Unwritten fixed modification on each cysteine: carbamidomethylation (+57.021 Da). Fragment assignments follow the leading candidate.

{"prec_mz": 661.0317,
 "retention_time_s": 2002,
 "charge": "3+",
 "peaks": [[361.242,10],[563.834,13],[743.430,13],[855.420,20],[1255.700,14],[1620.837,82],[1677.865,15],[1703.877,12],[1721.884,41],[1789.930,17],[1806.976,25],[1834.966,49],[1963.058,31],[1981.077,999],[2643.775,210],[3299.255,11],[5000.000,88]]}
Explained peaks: 361.242 -> y3 +TLK; 743.430 -> y7; 563.834 -> y10^2 +QRV; 1255.700 -> y11 +E; 855.420 -> b7; 1620.837 -> b14; 1721.884 -> b15 +T; 1834.966 -> b16 +L; 1703.877 -> b15-H2O; 1806.976 -> a16; 1981.077 -> prec
Rank 1: LTREPEEQRVPLGDTLK
Match confidence: highly likely
Modified residues: none
Calculated mass: 1980.0640 Da
Mass error: +4.7 ppm
Share of listed intensity explained: 77%
Bonds covered: 6 of 16

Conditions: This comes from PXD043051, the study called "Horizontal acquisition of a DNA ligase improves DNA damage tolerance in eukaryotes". The sample material stems from Adineta vaga. The sample: material: whole animal soluble protein extract. Digestion was done with trypsin. Spectra from timsTOF Pro.